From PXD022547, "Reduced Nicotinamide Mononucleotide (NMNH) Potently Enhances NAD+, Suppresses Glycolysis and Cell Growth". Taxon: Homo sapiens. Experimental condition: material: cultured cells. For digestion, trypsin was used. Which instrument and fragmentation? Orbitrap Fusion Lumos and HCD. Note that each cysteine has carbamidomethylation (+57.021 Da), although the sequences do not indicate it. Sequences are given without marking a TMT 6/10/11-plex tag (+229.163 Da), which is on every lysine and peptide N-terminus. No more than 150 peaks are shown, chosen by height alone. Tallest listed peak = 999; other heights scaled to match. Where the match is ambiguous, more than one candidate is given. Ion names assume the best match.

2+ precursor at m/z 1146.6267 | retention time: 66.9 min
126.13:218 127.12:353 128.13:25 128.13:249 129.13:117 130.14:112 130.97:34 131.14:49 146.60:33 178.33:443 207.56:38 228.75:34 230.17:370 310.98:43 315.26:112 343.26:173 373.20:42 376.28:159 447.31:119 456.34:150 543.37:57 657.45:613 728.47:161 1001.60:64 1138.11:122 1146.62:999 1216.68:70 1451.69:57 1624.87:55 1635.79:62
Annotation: 657.45 = y4 | 230.17 = cleaved tag | 127.12 = reporter | 128.13 = reporter | 126.13 = reporter | 343.26 = b1 | 728.47 = y5 | 376.28 = y1 | 456.34 = b2 | 1138.11 = parent-17^2+ | 447.31 = y2 | 129.13 = reporter | 315.26 = a1 | 130.14 = reporter | 1216.68 = y9 | 1001.60 = y7 | 1635.79 = b13 | 1451.69 = b11 | 543.37 = b3 | 131.14 = reporter | 128.13 = reporter
Leading candidate: IISNASCTTNCLAPLAK - very high, 99%
Mods: only the fixed ones; Precursor error: +0.2 ppm; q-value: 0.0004; Organism: Homo sapiens; Residues the ladder does not order: N4-T8, T9-N10, P14-L15